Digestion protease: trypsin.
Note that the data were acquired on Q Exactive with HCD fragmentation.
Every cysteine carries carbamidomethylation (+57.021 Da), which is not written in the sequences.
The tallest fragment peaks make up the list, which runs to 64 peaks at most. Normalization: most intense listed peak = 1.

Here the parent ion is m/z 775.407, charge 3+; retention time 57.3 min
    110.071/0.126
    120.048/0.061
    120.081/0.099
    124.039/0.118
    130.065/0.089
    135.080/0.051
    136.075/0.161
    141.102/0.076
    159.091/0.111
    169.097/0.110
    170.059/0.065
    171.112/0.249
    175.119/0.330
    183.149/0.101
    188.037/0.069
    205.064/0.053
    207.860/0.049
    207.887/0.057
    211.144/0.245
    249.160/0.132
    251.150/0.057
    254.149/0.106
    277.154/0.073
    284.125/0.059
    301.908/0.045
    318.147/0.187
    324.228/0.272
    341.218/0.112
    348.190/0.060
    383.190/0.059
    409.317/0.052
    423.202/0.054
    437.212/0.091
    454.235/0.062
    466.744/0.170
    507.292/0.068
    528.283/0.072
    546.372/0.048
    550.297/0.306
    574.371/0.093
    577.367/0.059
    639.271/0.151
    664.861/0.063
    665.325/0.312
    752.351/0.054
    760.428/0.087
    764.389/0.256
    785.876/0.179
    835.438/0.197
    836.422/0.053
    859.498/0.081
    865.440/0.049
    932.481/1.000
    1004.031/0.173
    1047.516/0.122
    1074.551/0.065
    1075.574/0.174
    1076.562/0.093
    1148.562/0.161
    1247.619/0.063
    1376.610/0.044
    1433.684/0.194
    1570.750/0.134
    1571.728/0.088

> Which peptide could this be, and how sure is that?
{"IGM[Oxidation]PLLIHGEVTDPAVDIFDR": 0.99}

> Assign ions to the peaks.
110.071 -> immonium H, 120.081 -> immonium F, 141.102 -> int. PA-CO, 169.097 -> int. PA, 171.112 -> b2, 175.119 -> y1, 183.149 -> int. PL-CO, 205.064 -> int. GM[Oxidation], 211.144 -> int. PL, 251.150 -> int. IH, 254.149 -> b3-CH4SO, 284.125 -> int. DPA, 318.147 -> b3, 324.228 -> int. PLL, 383.190 -> int. DPAV, 437.212 -> y3, 466.744 -> y8++, 528.283 -> b5, 550.297 -> y4, 574.371 -> int. PLLIH, 577.367 -> b6-CH4SO, 665.325 -> y5, 764.389 -> y6, 785.876 -> y14++, 835.438 -> y7, 932.481 -> y8, 1004.031 -> y18++, 1047.516 -> y9, 1148.562 -> y10, 1247.619 -> y11, 1433.684 -> y13, 1570.750 -> y14

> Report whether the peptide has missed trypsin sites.
No missed sites.